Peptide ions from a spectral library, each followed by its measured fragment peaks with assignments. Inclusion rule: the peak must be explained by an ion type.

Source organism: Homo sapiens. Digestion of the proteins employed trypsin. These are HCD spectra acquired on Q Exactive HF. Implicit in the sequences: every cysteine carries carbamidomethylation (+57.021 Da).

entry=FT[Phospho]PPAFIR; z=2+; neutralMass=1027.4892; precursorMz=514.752
|Ion m/z|norm. int.|Annotation|
|---:|---:|---:|
|603.362|999|y5|
|350.711|821|y6++|
|120.081|790|imm(F)|
|700.415|723|y6|
|465.764|484|prec-H3PO4++|
|231.113|319|b2-H3PO4|
|302.185|157|y5++|
|392.230|146|y7-H3PO4++|
|783.453|105|y7-H3PO4|
|506.309|83|y4|
|175.119|75|y1|
|329.090|74|b2|
|301.095|31|a2|
|586.335|28|y5-NH3|
|435.272|21|y3|
How sure: 0.99

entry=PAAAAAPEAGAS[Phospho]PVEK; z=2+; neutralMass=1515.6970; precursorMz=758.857
|Ion m/z|norm. int.|Annotation|
|---:|---:|---:|
|240.135|999|b3|
|382.209|916|b5|
|311.172|907|b4|
|453.246|861|b6|
|169.097|674|b2|
|966.490|567|y10-H3PO4|
|1064.468|500|y10|
|425.251|381|a6|
|354.214|370|a5|
|472.277|337|y4|
|129.103|284|y1-H2O|
|141.103|235|a2|
|283.177|226|a4|
|214.119|167|AAA internal|
|147.113|165|y1|
|285.156|145|AAAA internal|
|1037.524|127|y11-H3PO4|
|838.369|100|y8|
|265.059|92|S[Phospho]P internal|
|1135.507|84|y11|
|130.087|83|y1-NH3|
|276.156|73|y2|
|710.331|72|y15++|
|767.333|62|y7|
|669.359|60|y7-H3PO4|
How sure: 0.99